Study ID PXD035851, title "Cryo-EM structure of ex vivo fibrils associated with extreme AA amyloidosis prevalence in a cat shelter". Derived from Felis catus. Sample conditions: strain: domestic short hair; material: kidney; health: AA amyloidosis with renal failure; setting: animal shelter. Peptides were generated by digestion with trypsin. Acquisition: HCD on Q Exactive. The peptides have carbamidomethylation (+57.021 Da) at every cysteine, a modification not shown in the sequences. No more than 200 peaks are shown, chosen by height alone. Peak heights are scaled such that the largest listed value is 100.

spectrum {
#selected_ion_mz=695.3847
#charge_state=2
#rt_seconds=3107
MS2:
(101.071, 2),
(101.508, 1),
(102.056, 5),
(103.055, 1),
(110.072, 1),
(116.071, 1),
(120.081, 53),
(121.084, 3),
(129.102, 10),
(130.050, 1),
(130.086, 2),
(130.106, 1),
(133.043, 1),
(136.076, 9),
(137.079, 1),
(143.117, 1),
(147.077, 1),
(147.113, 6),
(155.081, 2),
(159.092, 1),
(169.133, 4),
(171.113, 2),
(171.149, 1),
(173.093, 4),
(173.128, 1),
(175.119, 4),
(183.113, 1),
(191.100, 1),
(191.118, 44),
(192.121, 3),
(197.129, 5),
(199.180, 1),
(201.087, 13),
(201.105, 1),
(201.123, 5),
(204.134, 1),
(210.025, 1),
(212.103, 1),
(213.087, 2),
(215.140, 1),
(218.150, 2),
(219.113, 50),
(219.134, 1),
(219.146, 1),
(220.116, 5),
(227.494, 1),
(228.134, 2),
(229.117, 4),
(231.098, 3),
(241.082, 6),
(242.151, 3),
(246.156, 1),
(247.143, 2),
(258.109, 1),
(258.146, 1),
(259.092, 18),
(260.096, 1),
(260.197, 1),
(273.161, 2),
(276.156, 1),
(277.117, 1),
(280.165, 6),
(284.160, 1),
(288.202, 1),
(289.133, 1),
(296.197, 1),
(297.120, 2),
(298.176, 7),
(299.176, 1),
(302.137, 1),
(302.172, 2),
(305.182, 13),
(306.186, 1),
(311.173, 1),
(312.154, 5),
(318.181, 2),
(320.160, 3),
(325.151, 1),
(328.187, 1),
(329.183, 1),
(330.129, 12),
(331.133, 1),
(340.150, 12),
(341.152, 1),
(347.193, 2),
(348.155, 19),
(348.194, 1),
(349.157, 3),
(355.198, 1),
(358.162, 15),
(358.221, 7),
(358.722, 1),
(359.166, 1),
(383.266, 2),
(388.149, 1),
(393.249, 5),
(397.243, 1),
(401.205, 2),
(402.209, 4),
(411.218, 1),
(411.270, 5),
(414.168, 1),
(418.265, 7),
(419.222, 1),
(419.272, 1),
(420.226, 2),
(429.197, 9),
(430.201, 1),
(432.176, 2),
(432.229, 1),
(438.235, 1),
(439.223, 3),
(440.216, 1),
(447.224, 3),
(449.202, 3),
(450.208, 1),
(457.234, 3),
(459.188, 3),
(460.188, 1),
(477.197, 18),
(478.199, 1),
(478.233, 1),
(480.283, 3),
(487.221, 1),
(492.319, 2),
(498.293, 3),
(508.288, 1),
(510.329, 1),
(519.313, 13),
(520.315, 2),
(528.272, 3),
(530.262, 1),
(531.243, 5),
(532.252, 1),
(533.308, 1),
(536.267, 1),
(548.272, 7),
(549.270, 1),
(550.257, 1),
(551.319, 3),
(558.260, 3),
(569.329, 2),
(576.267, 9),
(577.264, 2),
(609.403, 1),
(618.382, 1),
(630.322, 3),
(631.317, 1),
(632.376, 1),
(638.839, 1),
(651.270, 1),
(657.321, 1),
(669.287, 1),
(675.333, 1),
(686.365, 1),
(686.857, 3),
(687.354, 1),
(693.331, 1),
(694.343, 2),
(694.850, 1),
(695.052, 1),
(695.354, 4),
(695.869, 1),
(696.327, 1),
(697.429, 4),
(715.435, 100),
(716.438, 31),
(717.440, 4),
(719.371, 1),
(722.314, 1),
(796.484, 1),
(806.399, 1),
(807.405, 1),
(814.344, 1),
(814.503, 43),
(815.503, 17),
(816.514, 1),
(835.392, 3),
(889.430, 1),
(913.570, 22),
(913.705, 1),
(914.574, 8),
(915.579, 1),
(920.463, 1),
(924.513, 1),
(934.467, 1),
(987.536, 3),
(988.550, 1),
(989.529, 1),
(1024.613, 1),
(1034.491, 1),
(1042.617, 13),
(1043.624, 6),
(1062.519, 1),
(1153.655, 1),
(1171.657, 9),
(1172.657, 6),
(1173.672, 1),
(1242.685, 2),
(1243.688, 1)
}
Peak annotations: 147.113 [y1 +K], 218.150 [y2 +A], 305.182 [y3 +S], 418.265 [y4 +I], 519.313 [y5 +T], 618.382 [y6 +V], 715.435 [y7 +P], 358.221 [y7^2], 814.503 [y8 +V], 913.570 [y9 +V], 1042.617 [y10 +E], 1171.657 [y11 +E], 1242.685 [y12 +A], 219.113 [b2 +FA], 348.155 [b3 +E], 477.197 [b4 +E], 576.267 [b5 +V], 675.333 [b6 +V], 129.102 [y1-18], 130.086 [y1-17], 201.123 [y2-17], 697.429 [y7-18], 796.484 [y8-18], 1153.655 [y11-18], 201.105 [b2-18], 459.188 [b4-18], 558.260 [b5-18], 657.321 [b6-18], 191.118 [a2], 320.160 [a3], 449.202 [a4], 548.272 [a5], 169.133 [int. VP-28], 173.093 [int. AE-28], 197.129 [int. VP], 201.087 [int. AE], 215.140 [int. TI], 229.117 [int. EV], 231.098 [int. EE-28], 241.082 [int. EE-18], 259.092 [int. EE], 280.165 [int. PVT-18], 284.160 [int. TIS-18], 296.197 [int. VVP], 298.176 [int. PVT], 302.172 [int. TIS], 328.187 [int. EVV], 330.129 [int. AEE], 340.150 [int. EEV-18], 358.162 [int. EEV], 397.243 [int. VPVT], 429.197 [int. AEEV], 498.293 [int. PVTIS], 569.329 [int. PVTISA], 102.056 [immonium E], 120.081 [immonium F], 121.084 [immonium F isotope], 130.106 [y1-18 isotope], 192.121 [a2 isotope], 220.116 [b2 isotope], 260.096 [int. EE isotope], 306.186 [y3 isotope], 331.133 [int. AEE isotope], 341.152 [int. EEV-18 isotope], 349.157 [b3 isotope], 358.722 [y7^2 isotope], 359.166 [int. EEV isotope], 419.272 [y4 isotope], 430.201 [int. AEEV isotope], 450.208 [a4 isotope], 460.188 [b4-18 isotope], 478.199 [b4 isotope], 520.315 [y5 isotope], 549.270 [a5 isotope], 577.264 [b5 isotope], 716.438 [y7 isotope], 717.440 [y7 2nd isotope], 815.503 [y8 isotope], 816.514 [y8 2nd isotope], 914.574 [y9 isotope], 915.579 [y9 2nd isotope], 1043.624 [y10 isotope], 1172.657 [y11 isotope], 1243.688 [y12 isotope]
Match: FAEEVVPVTISAK
Assignment confidence: 99%
PTMs: none
Calculated monoisotopic mass: 1388.7551 Da
Error: -0.2 ppm
Intensity explained: 80%
Bonds covered: 12 of 12
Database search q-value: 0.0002
From protein: Acetyl-CoA acetyltransferase, mitochondrial (ACAT1, A0ABI7XE45)
Species: Felis catus
Precursor neutral mass: 1388.755 Da
Order not shown by the fragments: none